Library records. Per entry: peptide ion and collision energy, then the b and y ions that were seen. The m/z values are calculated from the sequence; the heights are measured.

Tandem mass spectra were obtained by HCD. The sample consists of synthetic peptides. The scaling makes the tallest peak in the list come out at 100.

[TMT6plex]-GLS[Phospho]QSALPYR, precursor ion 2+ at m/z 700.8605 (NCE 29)
435.235/100 (y3); 175.119/68 (y1); 548.319/37 (y4); 834.447/36 (y7); 400.276/30 (b2); 966.486/27 (b7);
706.388/24 (y6); 287.192/22 (b1); 619.356/21 (y5); 853.402/8 (b6); 567.274/6 (b3); 338.182/5 (y2);
1226.602/5 (b9); 782.365/4 (b5); 1001.445/2 (y8)

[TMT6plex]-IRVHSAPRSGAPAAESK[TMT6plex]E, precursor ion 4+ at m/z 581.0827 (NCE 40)
592.350/100 (y3); 721.393/60 (y4); 792.430/43 (y5); 510.634/37 (b13^3); 577.327/34 (b15^3); 765.447/34 (b13^2);
505.318/31 (y2); 865.487/29 (b15^2); 534.313/26 (b14^3); 486.955/23 (b12^3); 800.965/20 (b14^2); 148.060/17 (y1);
454.604/17 (b11^3); 863.467/17 (y6); 250.181/11 (b2^2); 793.920/11 (y14^2); 909.003/11 (b16^2); 960.520/11 (y7);
382.907/9 (b8^3); 430.925/6 (b10^3); 480.764/6 (y7^2)

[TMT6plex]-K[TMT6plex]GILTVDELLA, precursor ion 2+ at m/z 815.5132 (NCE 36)
657.905/100 (b8^2); 593.384/64 (b7^2); 714.447/27 (b9^2); 486.336/14 (b5^2); 535.871/8 (b6^2); 770.989/4 (b10^2);
1314.803/4 (b8); 203.139/3 (y2); 1185.761/3 (b7); 587.428/2 (b1); 757.534/2 (b3); 870.618/2 (b4);
971.665/2 (b5); 1427.887/1 (b9)

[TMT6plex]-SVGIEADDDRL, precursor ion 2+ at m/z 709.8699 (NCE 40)
403.230/100 (y3); 288.203/85 (y2); 317.202/63 (b1); 473.292/59 (b3); 715.419/43 (b5); 518.257/41 (y4);
586.376/41 (b4); 416.271/30 (b2); 901.483/25 (b7); 1016.510/25 (b8); 704.321/15 (y6); 1131.537/15 (b9);
1003.469/12 (y9); 786.456/11 (b6); 644.323/7 (b10^2); 833.364/7 (y7); 1102.537/7 (y10); 633.284/3 (y5);
946.448/3 (y8); 132.102/2 (y1)

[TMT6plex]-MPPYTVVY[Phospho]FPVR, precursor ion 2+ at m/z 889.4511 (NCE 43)
361.211/100 (b1); 175.119/55 (y1); 371.240/39 (y3); 860.407/23 (y6); 1060.523/18 (y8); 518.309/17 (y4);
761.338/16 (y5); 959.475/14 (y7); 1223.586/13 (y9); 458.263/12 (b2); 1320.639/12 (y10); 819.427/11 (b5);
1417.692/10 (y11); 918.496/7 (b6); 709.349/5 (y11^2); 718.380/5 (b4); 274.187/4 (y2); 1017.564/3 (b7);
430.707/2 (y6^2); 660.823/1 (y10^2); 1260.594/1 (b8)

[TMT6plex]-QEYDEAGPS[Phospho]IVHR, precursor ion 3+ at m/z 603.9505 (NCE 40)
765.362/100 (b4); 487.271/78 (b2); 175.119/71 (y1); 894.404/49 (b5); 411.246/40 (y3); 358.229/37 (b1);
312.178/32 (y2); 524.330/26 (y4); 650.335/22 (b3); 965.441/15 (b6); 1022.463/10 (b7); 394.694/3 (y6^2)

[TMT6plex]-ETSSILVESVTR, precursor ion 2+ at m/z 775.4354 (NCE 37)
747.409/100 (b5); 860.493/97 (b6); 462.267/67 (y4); 175.119/58 (y1); 359.213/54 (b1); 634.325/53 (b4);
1191.658/49 (y11); 959.561/30 (b7); 803.462/24 (y7); 1090.610/23 (y10); 1088.604/22 (b8); 460.260/21 (b2);
1003.578/17 (y9); 547.292/16 (b3); 591.310/13 (y5); 690.378/12 (y6); 916.546/12 (y8); 1375.752/12 (b11);
276.167/11 (y2); 1175.636/10 (b9); 375.235/7 (y3); 502.293/3 (y9^2); 1274.704/1 (b10)